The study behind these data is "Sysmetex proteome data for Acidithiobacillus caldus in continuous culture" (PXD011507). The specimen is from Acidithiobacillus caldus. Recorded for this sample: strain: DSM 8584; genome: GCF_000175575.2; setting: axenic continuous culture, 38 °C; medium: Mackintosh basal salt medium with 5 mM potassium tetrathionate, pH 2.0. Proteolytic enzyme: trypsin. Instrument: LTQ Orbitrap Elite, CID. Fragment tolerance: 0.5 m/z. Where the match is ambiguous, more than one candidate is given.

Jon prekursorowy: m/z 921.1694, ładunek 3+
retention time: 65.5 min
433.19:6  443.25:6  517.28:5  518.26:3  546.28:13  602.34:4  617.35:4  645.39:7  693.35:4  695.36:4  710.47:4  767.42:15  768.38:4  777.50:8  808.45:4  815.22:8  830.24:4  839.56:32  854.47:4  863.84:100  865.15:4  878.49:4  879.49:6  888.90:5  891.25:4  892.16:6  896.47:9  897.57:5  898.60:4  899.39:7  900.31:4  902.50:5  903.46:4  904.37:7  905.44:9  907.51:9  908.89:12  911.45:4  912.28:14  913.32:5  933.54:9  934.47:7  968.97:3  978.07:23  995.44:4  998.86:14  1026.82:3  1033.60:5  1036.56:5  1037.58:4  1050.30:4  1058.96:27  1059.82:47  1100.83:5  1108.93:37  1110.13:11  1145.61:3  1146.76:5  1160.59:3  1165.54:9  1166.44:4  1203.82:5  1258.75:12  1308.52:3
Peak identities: 443.25 -> y5, 710.47 -> y8 +GPL, 767.42 -> y9 +G, 896.47 -> y10 +E, 1033.60 -> y11 +H, 1146.76 -> y12 +I, 1203.82 -> y13 +G, 602.34 -> y13^2+, 863.84 -> y18^2+, 1058.96 -> y21^2+ +YDI, 1108.93 -> y22^2+ +V, 1165.54 -> y23^2+ +L, 777.50 -> y23^3+, 839.56 -> y24^3+ +W, 433.19 -> b3 +VFW, 546.28 -> b4 +L, 645.39 -> b5 +V, 1036.56 -> b8 +YDI, 865.15 -> b15^2+, 933.54 -> b16^2+ +H, 878.49 -> y10-18, 905.44 -> b7-18, 768.38 -> y9 iso1, 897.57 -> y10 iso1, 1037.58 -> b8 iso1
Putative IDs:
* VFWLVYDIPPKAEGIHEGGPLPAGAK - confident
Molecular formula: C132H197N31O34
Theoretical neutral mass: 2760.4639 Da
Precursor error: +8.1 ppm
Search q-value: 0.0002
Protein: Phospholipid-binding protein (BAE27_00820, A0A1E7YT17)
Protein positions: 60-85
Organism: Acidithiobacillus caldus
Precursor neutral mass: 2760.486 Da